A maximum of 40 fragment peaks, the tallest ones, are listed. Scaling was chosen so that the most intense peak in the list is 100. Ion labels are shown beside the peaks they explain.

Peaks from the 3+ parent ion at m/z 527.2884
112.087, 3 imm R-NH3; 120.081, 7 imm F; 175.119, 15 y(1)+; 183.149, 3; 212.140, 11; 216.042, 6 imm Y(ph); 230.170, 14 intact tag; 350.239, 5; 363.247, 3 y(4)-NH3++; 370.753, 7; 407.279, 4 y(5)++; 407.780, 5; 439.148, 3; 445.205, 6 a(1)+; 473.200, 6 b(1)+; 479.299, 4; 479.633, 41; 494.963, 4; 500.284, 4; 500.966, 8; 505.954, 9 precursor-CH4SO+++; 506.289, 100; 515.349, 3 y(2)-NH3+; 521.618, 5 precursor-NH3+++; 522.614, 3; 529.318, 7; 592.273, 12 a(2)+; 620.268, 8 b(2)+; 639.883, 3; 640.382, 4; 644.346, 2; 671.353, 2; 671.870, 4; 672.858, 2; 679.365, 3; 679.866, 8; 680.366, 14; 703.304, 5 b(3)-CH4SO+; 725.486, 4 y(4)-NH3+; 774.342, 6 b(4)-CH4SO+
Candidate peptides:
1) (tmt)-Y(ph)FM(ox)APLK(tmt)R (0.99)
PTMs: a TMT 6/10/11-plex tag on the N-terminus, phosphorylation on Y1, oxidation on M3 and a TMT 6/10/11-plex tag on K7 | Formula: C65[13C]8H117N14[15N]2O18PS | Monoisotopic mass: 1578.8399 Da | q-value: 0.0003 | Protein match: Guanine nucleotide exchange factor VAV3 (VAV3, Q9UKW4) | Measured neutral mass: 1578.843 Da | Residues the ladder does not order: A4-K7

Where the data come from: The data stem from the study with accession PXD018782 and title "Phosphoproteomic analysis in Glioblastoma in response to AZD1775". The sample was prepared from Homo sapiens. Sample details: strain: patient-derived xenograft line GBM84; material: glioblastoma xenograft tumour tissue; health: glioblastoma; method: TMT6plex labelling. Enzymatic digestion was performed using trypsin. Tandem mass spectra were obtained by HCD.